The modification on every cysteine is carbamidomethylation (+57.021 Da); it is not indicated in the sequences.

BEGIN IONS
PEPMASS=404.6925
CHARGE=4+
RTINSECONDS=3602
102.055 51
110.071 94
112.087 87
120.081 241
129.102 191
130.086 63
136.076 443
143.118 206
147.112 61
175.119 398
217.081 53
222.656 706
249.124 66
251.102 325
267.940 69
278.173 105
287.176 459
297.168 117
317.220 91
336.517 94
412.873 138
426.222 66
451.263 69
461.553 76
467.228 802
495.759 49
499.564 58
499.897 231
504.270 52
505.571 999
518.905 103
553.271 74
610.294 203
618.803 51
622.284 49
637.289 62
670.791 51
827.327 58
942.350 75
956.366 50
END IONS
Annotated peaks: Imm-E 102.055, Imm-R-17 112.087, Imm-Y 136.076, y_1 175.119, b_2 217.081, y_3^2 222.656, y_4-18^2 278.173, y_4^2 287.176, y_7^3 336.517, y_9^3 412.873, y_6^2 426.222, y_10^3 467.228, y_7-17^2 495.759, y_7^2 504.270, y_11^3 505.571, y_8-17^2 553.271, y_9-17^2 610.294, y_9^2 618.803
Possible sequences: {"TN[Deamidated]YNDRYDEIRR": "99%"}
Mods: deamidation on N2
Formula: C67H102N22O25
Precursor error: +1.4 ppm
Share of listed intensity explained: 67%
Bond coverage: 8 of 11
Protein's organism: Homo sapiens
Observed mass: 1614.741 Da

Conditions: Organism: Homo sapiens. The sample: strain: primary erythroid progenitor (CFU-E) cells; material: whole cell lysate; clinical group: healthy donor; treatment: unstimulated, growth factor deprived; method: label-free LC-MS/MS, Q Exactive. Proteins were digested with trypsin. The method of fragmentation was HCD.